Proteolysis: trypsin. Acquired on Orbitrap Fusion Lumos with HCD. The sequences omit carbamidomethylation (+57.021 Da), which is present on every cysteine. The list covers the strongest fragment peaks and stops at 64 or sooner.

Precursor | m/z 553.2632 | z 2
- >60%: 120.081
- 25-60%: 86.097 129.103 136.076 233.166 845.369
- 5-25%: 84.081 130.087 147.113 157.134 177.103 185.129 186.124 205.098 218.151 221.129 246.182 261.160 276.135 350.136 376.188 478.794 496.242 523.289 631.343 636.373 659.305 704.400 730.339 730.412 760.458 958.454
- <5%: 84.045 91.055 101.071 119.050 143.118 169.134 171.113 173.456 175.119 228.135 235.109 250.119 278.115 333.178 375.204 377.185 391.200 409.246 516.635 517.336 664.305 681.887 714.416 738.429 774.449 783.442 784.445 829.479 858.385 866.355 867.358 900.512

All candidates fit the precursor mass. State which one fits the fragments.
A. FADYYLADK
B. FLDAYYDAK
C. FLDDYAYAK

Answer: B, FLDAYYDAK. Matched fragment ions of the b and y series: 3 for A, 10 for B and 7 for C.

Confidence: confident
Fragment annotation: y1 147.113, y2 218.151, y3 333.178, y4 496.242, y5 659.305, y6 730.339, y7 845.369, y8 958.454, b2 261.160, b3 376.188, y1-H2O 129.103, y1-NH3 130.087, a2 233.166, internal AY 235.109, internal DAY 350.136, immonium K-NH3 84.081, immonium L/I 86.097, immonium F 120.081, immonium Y 136.076
Probable second peptide in the scan: GFAVVADQIGK (2+), giving b2 205.098, b3 276.135, b4 375.204, y6 631.343, y7 730.412, y8 829.479, y9 900.512